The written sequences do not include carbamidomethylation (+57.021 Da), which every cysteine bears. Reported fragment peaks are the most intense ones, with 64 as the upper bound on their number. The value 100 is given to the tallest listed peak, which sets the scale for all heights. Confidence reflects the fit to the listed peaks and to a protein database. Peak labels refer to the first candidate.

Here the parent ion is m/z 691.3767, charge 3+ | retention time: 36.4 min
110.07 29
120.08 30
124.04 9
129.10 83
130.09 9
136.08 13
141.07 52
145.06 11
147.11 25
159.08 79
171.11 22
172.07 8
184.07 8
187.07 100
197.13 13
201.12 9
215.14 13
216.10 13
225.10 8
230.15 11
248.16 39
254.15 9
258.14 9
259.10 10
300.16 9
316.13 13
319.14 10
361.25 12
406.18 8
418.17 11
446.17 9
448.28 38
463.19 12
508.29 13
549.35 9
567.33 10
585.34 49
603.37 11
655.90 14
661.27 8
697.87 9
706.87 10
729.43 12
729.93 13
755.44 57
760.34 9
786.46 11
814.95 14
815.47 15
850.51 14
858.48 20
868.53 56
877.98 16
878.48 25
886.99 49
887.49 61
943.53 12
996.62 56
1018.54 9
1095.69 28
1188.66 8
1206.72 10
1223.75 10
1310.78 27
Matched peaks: Imm-H = 110.07, Imm-F = 120.08, y1-18 = 129.10, y1-17 = 130.09, internal-GS = 145.06, y1 = 147.11, a2 = 159.08, internal-IG = 171.11, internal-GN = 172.07, b2 = 187.07, internal-LT-18 = 197.13, internal-SL = 201.12, internal-LT = 215.14, internal-SQ = 216.10, internal-HS = 225.10, y2-18 = 230.15, y2 = 248.16, internal-IGS = 258.14, internal-SGN = 259.10, b3 = 300.16, internal-GSGN = 316.13, internal-GNF = 319.14, y3 = 361.25, internal-SGNF = 406.18, y4 = 448.28, y5-18 = 567.33, y5 = 585.34, y11-18(2+) = 603.37, y12(2+) = 655.90, y13(2+) = 729.43, y13(2+)+i = 729.93, y7 = 755.44, y14(2+) = 786.46, y15(2+) = 814.95, y8-18 = 850.51, y16(2+) = 858.48, y8 = 868.53, y17-18(2+) = 877.98, y17-17(2+) = 878.48, y17(2+) = 886.99, y17(2+)+i = 887.49, y18(2+) = 943.53, y9 = 996.62, y10 = 1095.69, y11-17 = 1206.72, y11 = 1223.75, y12 = 1310.78
Sequence: GEIGSGNFSQVKLGIHSLTK
Confidence: 0.99
PTMs: none
Theoretical neutral mass: 2071.1062 Da
Precursor mass error: +1.0 ppm
Intensity explained: 85%

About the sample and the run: Ions fragmented via HCD. The sample consists of synthetic peptides.